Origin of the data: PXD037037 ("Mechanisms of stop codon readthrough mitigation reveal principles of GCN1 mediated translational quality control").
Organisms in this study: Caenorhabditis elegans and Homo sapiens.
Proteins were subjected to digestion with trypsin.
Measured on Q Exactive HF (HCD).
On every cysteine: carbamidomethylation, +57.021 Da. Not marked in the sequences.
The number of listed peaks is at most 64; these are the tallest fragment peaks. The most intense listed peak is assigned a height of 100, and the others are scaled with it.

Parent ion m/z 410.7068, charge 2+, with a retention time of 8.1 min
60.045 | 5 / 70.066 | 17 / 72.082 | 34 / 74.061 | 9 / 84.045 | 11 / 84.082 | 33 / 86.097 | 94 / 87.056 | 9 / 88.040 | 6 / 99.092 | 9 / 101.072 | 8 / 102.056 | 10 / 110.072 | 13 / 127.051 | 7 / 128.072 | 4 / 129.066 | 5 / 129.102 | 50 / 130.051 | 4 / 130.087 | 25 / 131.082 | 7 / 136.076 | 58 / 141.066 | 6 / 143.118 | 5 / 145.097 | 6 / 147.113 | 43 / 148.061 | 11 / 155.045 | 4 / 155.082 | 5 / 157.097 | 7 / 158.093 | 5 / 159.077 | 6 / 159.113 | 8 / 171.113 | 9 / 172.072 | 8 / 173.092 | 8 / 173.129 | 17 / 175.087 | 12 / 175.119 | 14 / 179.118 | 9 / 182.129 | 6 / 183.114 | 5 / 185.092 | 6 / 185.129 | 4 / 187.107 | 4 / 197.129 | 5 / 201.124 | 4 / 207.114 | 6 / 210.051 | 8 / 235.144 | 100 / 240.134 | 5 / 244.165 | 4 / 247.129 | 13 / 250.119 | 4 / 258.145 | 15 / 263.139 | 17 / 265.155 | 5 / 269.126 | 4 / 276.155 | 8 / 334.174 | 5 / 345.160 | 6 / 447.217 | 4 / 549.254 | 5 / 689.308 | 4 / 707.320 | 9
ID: LGTASDEK
Posterior probability: 0.98
Modifications: none | Elemental formula: C33H57N9O15 | Explained intensity: 41% | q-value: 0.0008 | Protein match: Fatty acid-binding protein homolog 9 (lbp-9, Q965W1) | Residues: 84-91 | Taxon: Caenorhabditis elegans | Neutral mass: 819.399 Da | Order not shown by the fragments: A4-D6
Interpreted peaks:
60.045 | 5 "Imm-S" / 70.066 | 17 "?" / 72.082 | 34 "?" / 74.061 | 9 "Imm-T" / 84.045 | 11 "Imm-E-H2O" / 84.082 | 33 "Imm-K-NH3" / 86.097 | 94 "Imm-L/I" / 87.056 | 9 "?" / 88.040 | 6 "Imm-D" / 99.092 | 9 "?" / 101.072 | 8 "?" / 102.056 | 10 "Imm-E" / 110.072 | 13 "?" / 127.051 | 7 "?" / 128.072 | 4 "?" / 129.066 | 5 "?" / 129.102 | 50 "y1-H2O" / 130.051 | 4 "?" / 130.087 | 25 "y1-NH3" / 131.082 | 7 "?" / 136.076 | 58 "?" / 141.066 | 6 "?" / 143.118 | 5 "a2" / 145.097 | 6 "?" / 147.113 | 43 "y1" / 148.061 | 11 "?" / 155.045 | 4 "?" / 155.082 | 5 "?" / 157.097 | 7 "?" / 158.093 | 5 "?" / 159.077 | 6 "?" / 159.113 | 8 "?" / 171.113 | 9 "b2" / 172.072 | 8 "?" / 173.092 | 8 "?" / 173.129 | 17 "?" / 175.087 | 12 "?" / 175.119 | 14 "?" / 179.118 | 9 "?" / 182.129 | 6 "?" / 183.114 | 5 "?" / 185.092 | 6 "?" / 185.129 | 4 "?" / 187.107 | 4 "?" / 197.129 | 5 "?" / 201.124 | 4 "?" / 207.114 | 6 "?" / 210.051 | 8 "?" / 235.144 | 100 "?" / 240.134 | 5 "?" / 244.165 | 4 "a3" / 247.129 | 13 "?" / 250.119 | 4 "?" / 258.145 | 15 "y2-H2O" / 263.139 | 17 "?" / 265.155 | 5 "?" / 269.126 | 4 "?" / 276.155 | 8 "y2" / 334.174 | 5 "?" / 345.160 | 6 "y7-H2O 2+" / 447.217 | 4 "?" / 549.254 | 5 "y5" / 689.308 | 4 "y7-H2O" / 707.320 | 9 "y7"